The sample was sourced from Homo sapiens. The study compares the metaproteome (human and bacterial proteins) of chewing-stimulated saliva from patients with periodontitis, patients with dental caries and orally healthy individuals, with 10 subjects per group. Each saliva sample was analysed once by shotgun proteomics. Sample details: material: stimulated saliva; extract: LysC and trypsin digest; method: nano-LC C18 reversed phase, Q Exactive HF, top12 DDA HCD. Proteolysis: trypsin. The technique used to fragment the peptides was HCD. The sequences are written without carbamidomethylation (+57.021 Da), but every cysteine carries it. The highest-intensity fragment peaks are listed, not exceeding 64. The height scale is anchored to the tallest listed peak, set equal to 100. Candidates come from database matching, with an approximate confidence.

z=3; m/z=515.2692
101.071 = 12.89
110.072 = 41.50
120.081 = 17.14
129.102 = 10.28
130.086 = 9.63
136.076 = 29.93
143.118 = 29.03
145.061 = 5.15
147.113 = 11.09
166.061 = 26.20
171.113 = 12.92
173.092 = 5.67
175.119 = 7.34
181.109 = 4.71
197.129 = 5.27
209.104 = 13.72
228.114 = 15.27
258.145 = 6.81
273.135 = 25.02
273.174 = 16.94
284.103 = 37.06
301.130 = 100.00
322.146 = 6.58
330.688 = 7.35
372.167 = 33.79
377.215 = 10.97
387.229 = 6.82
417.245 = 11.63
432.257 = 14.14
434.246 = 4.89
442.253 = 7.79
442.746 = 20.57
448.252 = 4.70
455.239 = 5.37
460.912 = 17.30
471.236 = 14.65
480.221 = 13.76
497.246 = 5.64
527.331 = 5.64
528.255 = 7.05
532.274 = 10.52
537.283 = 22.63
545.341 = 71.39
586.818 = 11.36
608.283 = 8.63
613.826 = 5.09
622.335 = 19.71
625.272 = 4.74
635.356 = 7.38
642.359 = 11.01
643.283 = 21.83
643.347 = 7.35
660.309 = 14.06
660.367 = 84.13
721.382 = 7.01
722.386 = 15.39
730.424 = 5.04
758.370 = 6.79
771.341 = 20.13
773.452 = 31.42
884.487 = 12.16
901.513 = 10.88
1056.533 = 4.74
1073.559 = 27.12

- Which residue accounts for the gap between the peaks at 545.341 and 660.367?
  Peak-to-peak difference 115.026; matches aspartate (D), residue mass 115.027.

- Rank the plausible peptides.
  YHAVGDQLDLREK, 99%

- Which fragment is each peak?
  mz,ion
101.071,immonium Q
110.072,immonium H
129.102,y(1)-H2O
130.086,y(1)-NH3
136.076,immonium Y
143.118,internal AV-CO
147.113,y(1)
171.113,internal AV
181.109,internal HA-CO
209.104,internal HA
258.145,y(2)-H2O
273.135,a(2)
273.174,y(4)++
301.130,b(2)
322.146,b(6)++
330.688,y(5)++
372.167,b(3)
387.229,y(6)++
432.257,y(3)
442.253,y(7)-H2O++
442.746,y(7)-NH3++
460.912,y(12)+++
471.236,b(4)
527.331,y(4)-H2O
528.255,b(5)
537.283,y(9)++
545.341,y(4)
586.818,y(10)++
613.826,y(11)-NH3++
622.335,y(11)++
625.272,b(6)-H2O
642.359,y(5)-H2O
643.283,b(6)
643.347,y(5)-NH3
660.367,y(5)
771.341,b(7)
773.452,y(6)
884.487,y(7)-NH3
901.513,y(7)
1056.533,y(9)-NH3
1073.559,y(9)